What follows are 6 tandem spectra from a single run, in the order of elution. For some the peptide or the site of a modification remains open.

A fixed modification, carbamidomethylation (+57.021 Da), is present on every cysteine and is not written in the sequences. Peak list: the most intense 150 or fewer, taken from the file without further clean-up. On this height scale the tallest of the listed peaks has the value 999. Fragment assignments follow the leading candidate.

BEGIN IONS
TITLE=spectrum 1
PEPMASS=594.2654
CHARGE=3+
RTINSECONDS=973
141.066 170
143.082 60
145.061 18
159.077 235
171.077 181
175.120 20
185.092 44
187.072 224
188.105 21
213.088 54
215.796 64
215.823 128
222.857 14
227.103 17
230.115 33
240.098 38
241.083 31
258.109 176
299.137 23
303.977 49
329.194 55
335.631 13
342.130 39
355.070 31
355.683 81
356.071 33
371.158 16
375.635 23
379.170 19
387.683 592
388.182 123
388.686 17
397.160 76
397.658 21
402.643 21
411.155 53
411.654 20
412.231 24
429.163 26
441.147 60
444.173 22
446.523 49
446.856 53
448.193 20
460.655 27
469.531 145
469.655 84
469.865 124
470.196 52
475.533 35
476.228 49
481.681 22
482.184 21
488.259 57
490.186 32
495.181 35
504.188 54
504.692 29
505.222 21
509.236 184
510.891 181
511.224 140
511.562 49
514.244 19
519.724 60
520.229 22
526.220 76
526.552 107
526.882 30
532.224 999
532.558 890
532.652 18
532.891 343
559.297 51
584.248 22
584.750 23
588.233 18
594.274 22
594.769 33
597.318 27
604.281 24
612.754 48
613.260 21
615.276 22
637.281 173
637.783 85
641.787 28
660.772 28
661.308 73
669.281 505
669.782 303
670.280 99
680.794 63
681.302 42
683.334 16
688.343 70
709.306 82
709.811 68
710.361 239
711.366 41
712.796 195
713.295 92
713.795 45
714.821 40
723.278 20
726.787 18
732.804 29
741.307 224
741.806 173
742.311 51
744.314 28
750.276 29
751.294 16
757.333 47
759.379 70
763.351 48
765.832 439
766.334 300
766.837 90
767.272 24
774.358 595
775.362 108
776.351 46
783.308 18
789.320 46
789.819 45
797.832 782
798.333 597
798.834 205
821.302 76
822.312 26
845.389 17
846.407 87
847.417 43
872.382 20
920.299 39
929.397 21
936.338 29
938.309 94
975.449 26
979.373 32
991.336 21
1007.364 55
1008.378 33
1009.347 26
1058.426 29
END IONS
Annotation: -
Top candidate: no reliable match

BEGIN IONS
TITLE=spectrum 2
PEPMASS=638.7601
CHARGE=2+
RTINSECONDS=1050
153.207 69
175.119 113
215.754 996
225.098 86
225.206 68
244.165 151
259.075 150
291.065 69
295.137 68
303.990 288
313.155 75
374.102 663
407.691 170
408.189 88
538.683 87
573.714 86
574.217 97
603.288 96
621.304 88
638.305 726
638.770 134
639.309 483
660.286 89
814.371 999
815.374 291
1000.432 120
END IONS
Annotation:
175.12 y1 +R
660.29 y6
814.37 y8 +PG
407.69 y8(2+)
1000.43 y10 +DA
259.08 b2-H2O
374.10 b3-H2O
815.37 y8 isotope
Top candidate: EM[Oxidation]DAPGGPSEDR [probable, 85%]

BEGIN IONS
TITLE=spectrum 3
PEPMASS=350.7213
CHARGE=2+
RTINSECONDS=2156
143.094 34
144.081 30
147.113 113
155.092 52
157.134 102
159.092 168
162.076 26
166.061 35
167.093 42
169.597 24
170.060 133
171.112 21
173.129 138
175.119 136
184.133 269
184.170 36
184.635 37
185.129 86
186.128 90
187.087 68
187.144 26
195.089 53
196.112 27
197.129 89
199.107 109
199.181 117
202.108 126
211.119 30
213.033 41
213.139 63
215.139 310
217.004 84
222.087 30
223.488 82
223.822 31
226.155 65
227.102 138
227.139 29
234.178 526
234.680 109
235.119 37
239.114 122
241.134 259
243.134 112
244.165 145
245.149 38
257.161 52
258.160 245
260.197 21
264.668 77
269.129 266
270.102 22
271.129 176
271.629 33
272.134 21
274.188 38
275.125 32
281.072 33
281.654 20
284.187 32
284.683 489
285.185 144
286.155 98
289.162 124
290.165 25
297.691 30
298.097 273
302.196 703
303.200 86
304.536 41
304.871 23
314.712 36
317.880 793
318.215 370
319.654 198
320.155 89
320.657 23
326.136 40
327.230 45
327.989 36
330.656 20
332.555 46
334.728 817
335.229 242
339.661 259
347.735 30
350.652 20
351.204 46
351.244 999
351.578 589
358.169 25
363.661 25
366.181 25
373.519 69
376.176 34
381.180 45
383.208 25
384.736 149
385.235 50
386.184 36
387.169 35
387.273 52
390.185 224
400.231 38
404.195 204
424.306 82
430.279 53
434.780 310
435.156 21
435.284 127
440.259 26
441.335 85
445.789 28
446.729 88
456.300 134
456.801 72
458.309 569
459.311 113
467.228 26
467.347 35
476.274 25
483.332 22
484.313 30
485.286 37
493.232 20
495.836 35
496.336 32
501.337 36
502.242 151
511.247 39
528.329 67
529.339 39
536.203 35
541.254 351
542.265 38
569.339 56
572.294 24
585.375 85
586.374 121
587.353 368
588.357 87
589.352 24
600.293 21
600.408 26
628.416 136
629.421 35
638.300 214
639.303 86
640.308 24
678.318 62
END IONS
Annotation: -
Top candidate: unknown

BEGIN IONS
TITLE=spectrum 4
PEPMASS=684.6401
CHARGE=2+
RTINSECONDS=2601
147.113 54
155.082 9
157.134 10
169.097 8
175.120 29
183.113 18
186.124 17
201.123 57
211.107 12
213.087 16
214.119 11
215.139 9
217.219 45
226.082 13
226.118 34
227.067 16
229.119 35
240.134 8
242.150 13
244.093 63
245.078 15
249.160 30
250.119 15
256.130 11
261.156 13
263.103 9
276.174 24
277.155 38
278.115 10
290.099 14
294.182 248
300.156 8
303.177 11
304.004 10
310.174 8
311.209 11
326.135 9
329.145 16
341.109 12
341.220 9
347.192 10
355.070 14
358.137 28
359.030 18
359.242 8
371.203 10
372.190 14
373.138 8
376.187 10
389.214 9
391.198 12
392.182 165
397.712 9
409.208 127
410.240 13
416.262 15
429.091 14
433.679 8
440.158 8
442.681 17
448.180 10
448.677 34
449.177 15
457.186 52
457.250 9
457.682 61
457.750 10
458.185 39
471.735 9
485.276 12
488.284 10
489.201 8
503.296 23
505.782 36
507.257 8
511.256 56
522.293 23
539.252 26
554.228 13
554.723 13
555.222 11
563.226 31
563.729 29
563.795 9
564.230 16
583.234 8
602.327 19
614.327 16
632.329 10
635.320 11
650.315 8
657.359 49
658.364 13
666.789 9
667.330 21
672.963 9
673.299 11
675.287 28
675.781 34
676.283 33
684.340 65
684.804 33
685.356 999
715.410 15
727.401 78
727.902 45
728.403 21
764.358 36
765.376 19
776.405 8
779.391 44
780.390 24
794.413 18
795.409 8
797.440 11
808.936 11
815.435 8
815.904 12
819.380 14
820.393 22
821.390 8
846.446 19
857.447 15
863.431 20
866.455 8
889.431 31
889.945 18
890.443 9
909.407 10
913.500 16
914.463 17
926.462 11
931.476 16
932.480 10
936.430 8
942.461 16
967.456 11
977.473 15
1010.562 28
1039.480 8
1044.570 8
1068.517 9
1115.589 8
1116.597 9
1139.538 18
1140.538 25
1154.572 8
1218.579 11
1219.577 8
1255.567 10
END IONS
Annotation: -
Top candidate: unassigned

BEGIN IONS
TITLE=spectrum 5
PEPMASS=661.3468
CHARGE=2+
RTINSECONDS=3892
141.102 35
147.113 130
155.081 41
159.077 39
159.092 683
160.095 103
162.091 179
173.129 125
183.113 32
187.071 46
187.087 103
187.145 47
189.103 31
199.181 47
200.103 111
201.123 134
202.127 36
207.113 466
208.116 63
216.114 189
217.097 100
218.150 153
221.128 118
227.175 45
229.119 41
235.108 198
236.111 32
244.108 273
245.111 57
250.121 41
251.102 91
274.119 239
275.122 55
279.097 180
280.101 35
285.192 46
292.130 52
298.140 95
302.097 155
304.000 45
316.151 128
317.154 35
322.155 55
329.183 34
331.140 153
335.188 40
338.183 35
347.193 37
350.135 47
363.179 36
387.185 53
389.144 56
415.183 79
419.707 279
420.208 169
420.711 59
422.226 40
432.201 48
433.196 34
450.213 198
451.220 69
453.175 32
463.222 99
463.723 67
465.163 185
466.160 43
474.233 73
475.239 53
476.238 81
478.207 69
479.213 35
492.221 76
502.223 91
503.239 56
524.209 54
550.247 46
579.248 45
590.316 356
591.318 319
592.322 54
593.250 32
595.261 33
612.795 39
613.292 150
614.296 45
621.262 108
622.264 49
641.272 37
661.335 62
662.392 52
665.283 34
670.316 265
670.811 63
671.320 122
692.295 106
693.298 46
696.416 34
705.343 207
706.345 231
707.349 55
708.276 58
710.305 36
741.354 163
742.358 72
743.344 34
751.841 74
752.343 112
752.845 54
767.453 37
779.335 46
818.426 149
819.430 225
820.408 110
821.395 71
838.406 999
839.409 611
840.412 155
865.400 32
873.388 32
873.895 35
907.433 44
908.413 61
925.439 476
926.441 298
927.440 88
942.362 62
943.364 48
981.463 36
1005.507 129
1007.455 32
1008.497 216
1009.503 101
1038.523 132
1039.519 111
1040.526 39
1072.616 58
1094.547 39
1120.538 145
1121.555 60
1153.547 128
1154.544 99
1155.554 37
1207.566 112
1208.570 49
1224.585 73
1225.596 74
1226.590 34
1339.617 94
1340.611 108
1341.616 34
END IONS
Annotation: -
Top candidate: unidentified
Several fragments fit a peptide of similar m/z: FSGWYDADLSPAGHEEAK/3 at m/z 660.63, with y1 147.11, y2 218.15, b2 235.11, b3 292.13, y3 347.19, y4 476.24, b4 478.21, y5 613.29, b5 641.27, y6 670.32, y7 741.35, y8 838.41, y9 925.44, b8 942.36, y10 1038.52, y11 1153.55, y12 1224.59, y13 1339.62

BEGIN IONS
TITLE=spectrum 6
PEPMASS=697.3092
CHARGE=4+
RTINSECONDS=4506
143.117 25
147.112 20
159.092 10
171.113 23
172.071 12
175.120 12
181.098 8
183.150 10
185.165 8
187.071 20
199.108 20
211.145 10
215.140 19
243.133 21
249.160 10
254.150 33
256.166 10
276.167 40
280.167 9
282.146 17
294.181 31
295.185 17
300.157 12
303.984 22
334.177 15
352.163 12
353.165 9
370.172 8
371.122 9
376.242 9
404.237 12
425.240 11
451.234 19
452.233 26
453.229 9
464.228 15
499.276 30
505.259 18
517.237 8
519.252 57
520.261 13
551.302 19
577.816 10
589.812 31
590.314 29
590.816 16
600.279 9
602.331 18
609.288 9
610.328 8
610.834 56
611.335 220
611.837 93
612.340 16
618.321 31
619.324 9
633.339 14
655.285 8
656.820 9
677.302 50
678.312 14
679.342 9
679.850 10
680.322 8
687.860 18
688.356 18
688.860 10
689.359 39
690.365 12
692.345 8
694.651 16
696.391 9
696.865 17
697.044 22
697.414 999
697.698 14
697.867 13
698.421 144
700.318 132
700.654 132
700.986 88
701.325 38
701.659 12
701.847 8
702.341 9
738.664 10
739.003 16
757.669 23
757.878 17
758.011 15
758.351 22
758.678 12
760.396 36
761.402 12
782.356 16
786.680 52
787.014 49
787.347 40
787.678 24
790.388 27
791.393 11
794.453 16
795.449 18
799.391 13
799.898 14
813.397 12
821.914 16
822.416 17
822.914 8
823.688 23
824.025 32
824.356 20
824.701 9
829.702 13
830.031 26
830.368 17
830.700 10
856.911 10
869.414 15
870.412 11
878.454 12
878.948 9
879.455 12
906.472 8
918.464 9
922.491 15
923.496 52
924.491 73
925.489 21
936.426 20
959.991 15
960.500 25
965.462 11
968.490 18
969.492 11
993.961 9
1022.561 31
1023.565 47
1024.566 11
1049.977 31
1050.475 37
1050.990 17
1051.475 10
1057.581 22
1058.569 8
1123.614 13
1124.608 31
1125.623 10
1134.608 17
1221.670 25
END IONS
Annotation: -
Top candidate: no peptide assigned

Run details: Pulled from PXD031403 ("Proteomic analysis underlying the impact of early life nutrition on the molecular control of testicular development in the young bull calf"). The origin of the sample is Bos taurus. The sample: material: testes parenchyma. The proteins underwent trypsin digestion. Note that the data were acquired on Q Exactive with HCD fragmentation.